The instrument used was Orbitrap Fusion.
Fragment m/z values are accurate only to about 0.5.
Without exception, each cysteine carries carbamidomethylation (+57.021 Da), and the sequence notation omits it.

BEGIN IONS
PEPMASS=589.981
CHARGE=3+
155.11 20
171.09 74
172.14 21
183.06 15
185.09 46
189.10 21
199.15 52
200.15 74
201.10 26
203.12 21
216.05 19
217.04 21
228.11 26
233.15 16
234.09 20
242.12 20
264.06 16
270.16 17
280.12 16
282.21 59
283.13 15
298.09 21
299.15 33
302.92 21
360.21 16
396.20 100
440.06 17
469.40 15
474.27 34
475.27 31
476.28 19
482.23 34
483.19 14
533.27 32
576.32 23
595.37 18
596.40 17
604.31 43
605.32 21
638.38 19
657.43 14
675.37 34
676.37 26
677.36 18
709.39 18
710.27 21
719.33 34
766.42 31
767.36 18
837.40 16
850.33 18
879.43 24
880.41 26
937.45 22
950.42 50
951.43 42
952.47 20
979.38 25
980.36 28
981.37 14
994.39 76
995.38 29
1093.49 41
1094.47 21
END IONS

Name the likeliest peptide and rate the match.
K(+8)PSIAAVVGSMDAHPNR(+10) 99%

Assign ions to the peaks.
396.20 is y3, 994.39 is y9, 185.09 is y1, 604.31 is y5, 1093.49 is y10, 719.33 is y6, 675.37 is b7, 299.15 is y2, 533.27 is y4, 995.38 is y9 isotope, 576.32 is b6, 937.45 is y8, 605.32 is y5 isotope, 1094.47 is y10 isotope, 234.09 is b2, 216.05 is b2-H2O, 850.33 is y7, 360.21 is y6^2+, 469.40 is y8^2+, 657.43 is b7-H2O

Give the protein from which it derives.
Protein argonaute-2 (AGO2, Q9UKV8), residues 608 to 624.

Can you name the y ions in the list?
y1, y2, y3, y4, y5, y6, y7, y8, y9 and y10.

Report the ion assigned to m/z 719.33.
Ion y6 is the peak at m/z 719.33: the last 6 residues (DAHPNR), charge 1+.

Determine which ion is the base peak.
The identity of the m/z 396.20 peak is y3: the last 3 residues (PNR), charge 1+.